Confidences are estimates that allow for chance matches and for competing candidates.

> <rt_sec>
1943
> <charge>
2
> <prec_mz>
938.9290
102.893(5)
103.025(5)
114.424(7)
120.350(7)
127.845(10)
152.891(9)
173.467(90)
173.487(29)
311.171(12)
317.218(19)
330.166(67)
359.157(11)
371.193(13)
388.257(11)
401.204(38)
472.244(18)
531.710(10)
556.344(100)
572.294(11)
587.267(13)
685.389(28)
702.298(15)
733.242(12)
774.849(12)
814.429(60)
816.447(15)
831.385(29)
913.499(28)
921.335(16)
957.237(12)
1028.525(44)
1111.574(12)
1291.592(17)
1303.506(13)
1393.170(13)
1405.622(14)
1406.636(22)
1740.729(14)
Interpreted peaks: y3 = 317.218, y4 = 388.257, y6 = 556.344, y7 = 685.389, y8 = 814.429, y9 = 913.499, y10 = 1028.525, y13 = 1405.622, b3 = 330.166, b4 = 401.204, b5 = 472.244, b6 = 587.267, b7 = 702.298, b12-H2O = 1303.506, int PAAA = 311.171, int DLAA = 371.193, y13 isotope = 1406.636
Best hit: TDLAADDM[Oxidation]DVEEPAAAVK
Probability: 0.99
Precursor mass error: +1.4 ppm | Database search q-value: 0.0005 | From protein: Nucleolar protein 56 (nop56, B6K2A9) | Position in protein: 433-450 | Taxon: Schizosaccharomyces japonicus | Observed mass: 1875.843 Da

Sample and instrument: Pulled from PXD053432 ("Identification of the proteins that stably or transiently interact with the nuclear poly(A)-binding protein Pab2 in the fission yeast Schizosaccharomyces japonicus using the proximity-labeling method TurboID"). This one is from Schizosaccharomyces japonicus. Sample conditions: material: vegetative cells; genotype: parental strain (untagged); treatment: no bait (parental control); extract: streptavidin enrichment of biotinylated proteins. Digestion: trypsin. Fragmentation: HCD; instrument: Orbitrap Fusion.